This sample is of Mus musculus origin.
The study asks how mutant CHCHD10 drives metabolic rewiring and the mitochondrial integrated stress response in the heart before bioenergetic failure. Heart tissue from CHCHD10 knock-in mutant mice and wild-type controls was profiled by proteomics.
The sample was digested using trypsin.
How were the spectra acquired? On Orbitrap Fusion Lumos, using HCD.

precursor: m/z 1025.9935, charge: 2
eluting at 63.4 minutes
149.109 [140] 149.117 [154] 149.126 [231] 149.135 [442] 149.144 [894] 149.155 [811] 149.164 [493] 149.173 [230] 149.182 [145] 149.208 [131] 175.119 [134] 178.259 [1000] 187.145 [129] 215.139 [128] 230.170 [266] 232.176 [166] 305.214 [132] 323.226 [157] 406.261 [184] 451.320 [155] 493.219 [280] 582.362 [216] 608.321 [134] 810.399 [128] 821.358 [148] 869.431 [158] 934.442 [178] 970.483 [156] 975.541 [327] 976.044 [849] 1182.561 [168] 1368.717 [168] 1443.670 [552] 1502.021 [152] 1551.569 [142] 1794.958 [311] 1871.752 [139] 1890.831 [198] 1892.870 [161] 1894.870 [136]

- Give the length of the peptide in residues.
  15 residues long.

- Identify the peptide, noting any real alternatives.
  (+304.21)-TSDFNTFLAQEGC(+57.02)TR 99%

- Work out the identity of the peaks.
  {"175.119": "y1 +R", "493.219": "y4 +GC(+57.02)T", "821.358": "y7 +AQE", "934.442": "y8 +L", "1182.561": "y10 +TF", "1443.670": "y12 +FN", "406.261": "b1 +(+304.21)-T", "608.321": "b3 +SD", "869.431": "b5 +FN", "970.483": "b6 +T", "305.214": "intact tag"}